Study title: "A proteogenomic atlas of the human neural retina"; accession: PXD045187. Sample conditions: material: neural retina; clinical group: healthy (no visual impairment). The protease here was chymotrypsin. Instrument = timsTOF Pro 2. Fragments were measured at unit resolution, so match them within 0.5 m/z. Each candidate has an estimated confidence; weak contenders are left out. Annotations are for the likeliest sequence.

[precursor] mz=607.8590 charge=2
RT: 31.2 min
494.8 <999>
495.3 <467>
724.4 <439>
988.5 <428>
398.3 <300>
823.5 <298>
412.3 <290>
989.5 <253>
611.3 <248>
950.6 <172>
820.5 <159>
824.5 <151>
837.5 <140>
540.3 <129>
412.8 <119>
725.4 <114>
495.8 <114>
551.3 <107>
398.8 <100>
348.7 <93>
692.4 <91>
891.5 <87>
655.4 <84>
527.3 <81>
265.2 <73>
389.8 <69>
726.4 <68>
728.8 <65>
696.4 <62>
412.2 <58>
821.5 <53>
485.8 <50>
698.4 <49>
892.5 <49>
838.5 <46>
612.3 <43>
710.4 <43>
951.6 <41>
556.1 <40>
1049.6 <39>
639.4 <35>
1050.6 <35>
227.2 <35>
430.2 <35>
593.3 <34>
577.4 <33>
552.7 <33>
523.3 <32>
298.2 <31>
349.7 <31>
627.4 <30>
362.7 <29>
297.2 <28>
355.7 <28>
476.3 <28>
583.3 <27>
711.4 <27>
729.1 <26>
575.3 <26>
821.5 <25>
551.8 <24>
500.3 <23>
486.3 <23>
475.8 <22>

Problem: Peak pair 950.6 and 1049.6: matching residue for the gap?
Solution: The observed gap, 99.0, agrees with the residue mass of valine (V), 99.1.

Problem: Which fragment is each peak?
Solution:
227.2	b(2)
265.2	y(2)
494.8	y(9)^2+
523.3	b(5)
551.3	y(10)^2+
577.4	y(5)
692.4	y(6)
820.5	y(7)
821.5	y(7) 13C
837.5	b(8)
838.5	b(8) 13C
891.5	y(8)
892.5	y(8) 13C
950.6	b(9)
951.6	b(9) 13C
988.5	y(9)
989.5	y(9) 13C
1049.6	b(10)

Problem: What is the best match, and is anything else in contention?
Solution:
1. LLPAQDKAIVF | 99%

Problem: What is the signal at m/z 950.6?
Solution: The m/z 950.6 peak is b(9), meaning the first 9 residues (LLPAQDKAI), charge 1+.